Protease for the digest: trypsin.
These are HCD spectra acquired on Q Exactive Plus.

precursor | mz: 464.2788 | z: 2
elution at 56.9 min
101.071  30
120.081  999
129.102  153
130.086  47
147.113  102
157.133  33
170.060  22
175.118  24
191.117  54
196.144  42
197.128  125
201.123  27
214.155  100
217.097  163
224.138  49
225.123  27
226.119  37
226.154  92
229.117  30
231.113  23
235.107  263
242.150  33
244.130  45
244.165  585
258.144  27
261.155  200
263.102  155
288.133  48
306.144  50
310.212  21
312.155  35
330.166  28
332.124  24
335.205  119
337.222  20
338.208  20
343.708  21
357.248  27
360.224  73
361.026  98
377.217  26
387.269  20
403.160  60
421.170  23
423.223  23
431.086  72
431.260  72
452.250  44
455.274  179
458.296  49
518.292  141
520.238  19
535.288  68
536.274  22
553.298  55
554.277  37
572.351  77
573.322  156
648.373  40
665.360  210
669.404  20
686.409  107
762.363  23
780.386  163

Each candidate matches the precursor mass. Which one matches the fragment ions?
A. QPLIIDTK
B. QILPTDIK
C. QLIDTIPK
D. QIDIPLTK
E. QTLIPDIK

Choice C (QLIDTIPK). Matches (b and y ions) = 2 for A, 5 for B, 8 for C, 5 for D and 1 for E.

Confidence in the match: 0.99
Peaks accounted for: y2+ (244.165), precursor-H2O++ (455.274), y5+ (573.322), y1-H2O+ (129.102), y6+ (686.409), y1+ (147.113), a2+ (214.155), y2-H2O+ (226.154), b5-H2O+ (553.298), b2-H2O+ (224.138), y4+ (458.296), y1-NH3+ (130.086), b4-H2O+ (452.250), b5-NH3+ (554.277), int(IDT-H2O) (312.155), b2+ (242.150), a1+ (101.071), int(IDT) (330.166), b2-NH3+ (225.123), y3+ (357.248), y6++ (343.708), b3-H2O+ (337.222), b3-NH3+ (338.208)
Likely interfering peptide: FDFSAVNK (2+, m/z 464.23): y2+ (261.155), b2+ (263.102), y3+ (360.224), y4+ (431.260), y5+ (518.292), y6+ (665.360), y7+ (780.386)